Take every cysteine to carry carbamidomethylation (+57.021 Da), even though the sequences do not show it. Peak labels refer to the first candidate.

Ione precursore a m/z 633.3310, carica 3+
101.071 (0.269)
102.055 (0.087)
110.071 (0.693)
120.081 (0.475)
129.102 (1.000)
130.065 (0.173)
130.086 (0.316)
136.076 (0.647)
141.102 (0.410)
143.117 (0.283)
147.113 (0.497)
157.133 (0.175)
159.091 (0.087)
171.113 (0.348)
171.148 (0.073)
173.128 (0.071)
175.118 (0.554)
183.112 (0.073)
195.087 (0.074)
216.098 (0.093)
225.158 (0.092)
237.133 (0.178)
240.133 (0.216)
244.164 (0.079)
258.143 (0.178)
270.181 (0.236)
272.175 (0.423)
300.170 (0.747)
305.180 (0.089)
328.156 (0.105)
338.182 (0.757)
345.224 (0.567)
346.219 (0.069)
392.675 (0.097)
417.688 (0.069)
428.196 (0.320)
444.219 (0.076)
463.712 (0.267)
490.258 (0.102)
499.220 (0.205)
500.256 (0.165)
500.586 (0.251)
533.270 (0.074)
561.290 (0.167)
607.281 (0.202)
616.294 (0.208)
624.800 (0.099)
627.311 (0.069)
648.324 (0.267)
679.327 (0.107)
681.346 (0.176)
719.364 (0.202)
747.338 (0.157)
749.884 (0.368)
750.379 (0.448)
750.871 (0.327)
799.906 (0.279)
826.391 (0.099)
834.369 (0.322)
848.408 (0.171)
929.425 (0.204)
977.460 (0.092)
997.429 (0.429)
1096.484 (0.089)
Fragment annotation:
147.11 y1
490.26 y5
561.29 y6
648.32 y7
719.36 y8
848.41 y9
977.46 y10
750.38 y15^2
500.59 y15^3
799.91 y16^2
300.17 b2
129.10 y1-H2O
130.09 y1-NH3
258.14 y2-NH3
272.18 a2
216.10 int. ASG
101.07 Q immonium
102.06 E immonium
110.07 H immonium
159.09 W immonium
Interpretation: LWVHGLSKEQ[+0.9840]ASASGAQK (99%)
Formula: C83H132N24O27; Theoretical neutral mass: 1896.9694 Da; Error: +0.9 ppm; Intensity explained: 39%; Backbone bonds with an ion: 9 of 17; From protein: Semenogelin-2 (SEMG2, Q02383); Location: 166-183; Organism: Homo sapiens; Observed mass: 1896.971 Da; Order not shown by the fragments: L1-W2, H4-K8, S14-Q17

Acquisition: Sampled organism(s): Homo sapiens. Sample details: material: ejaculated spermatozoa. For digestion, trypsin was used. Fragmented using HCD.